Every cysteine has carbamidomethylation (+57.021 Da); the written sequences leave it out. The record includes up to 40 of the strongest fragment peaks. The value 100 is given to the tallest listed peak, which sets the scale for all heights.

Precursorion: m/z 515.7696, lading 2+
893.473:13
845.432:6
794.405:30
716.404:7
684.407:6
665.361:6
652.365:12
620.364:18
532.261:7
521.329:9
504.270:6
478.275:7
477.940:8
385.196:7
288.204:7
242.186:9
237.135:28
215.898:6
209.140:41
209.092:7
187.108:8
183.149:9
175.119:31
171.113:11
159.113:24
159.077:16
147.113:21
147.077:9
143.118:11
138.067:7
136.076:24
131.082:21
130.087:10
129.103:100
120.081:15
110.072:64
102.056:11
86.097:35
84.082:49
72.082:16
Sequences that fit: {"HVEYEVVR": 0.99}
Elemental formula: C46H71N13O14; Precursor error: +0.3 ppm; Explained intensity: 36%; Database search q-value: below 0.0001; Protein's organism: Ectocarpus siliculosus; Neutral mass: 1029.525 Da; Order not fixed by the main ion series: Y4-V7
Peak identities:
893.473:13 = y7
845.432:6 = ?
794.405:30 = y6
716.404:7 = ?
684.407:6 = ?
665.361:6 = y5
652.365:12 = ?
620.364:18 = ?
532.261:7 = ?
521.329:9 = ?
504.270:6 = ?
478.275:7 = ?
477.940:8 = ?
385.196:7 = ?
288.204:7 = ?
242.186:9 = ?
237.135:28 = b2
215.898:6 = ?
209.140:41 = a2
209.092:7 = ?
187.108:8 = ?
183.149:9 = ?
175.119:31 = y1
171.113:11 = ?
159.113:24 = ?
159.077:16 = ?
147.113:21 = ?
147.077:9 = ?
143.118:11 = ?
138.067:7 = ?
136.076:24 = imm. Y
131.082:21 = ?
130.087:10 = ?
129.103:100 = ?
120.081:15 = ?
110.072:64 = imm. H
102.056:11 = imm. E
86.097:35 = ?
84.082:49 = ?
72.082:16 = imm. V

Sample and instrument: Origin (species): Ectocarpus siliculosus. The sample: strain: Ec32; material: histones from isolated nuclei; extract: acid-extracted histones, SDS-PAGE gel band, protease digest. The protease here was trypsin. Data were collected with HCD fragmentation on Q Exactive HF-X.